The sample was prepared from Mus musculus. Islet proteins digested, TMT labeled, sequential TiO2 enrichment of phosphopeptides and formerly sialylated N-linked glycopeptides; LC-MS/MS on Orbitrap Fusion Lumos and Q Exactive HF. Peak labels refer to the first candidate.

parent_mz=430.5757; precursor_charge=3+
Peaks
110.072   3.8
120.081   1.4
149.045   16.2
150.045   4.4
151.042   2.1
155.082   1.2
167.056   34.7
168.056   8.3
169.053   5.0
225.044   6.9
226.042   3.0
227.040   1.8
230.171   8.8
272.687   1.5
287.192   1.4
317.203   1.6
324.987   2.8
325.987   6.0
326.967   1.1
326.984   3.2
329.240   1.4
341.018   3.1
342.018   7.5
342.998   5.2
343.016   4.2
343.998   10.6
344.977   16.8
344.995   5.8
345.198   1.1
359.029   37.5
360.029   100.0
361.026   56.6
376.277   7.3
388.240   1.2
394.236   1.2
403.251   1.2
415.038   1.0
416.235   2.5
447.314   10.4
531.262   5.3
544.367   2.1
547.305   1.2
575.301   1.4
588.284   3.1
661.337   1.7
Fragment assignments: no assignments
Suggested sequence: none found
Neutral mass: 1288.705 Da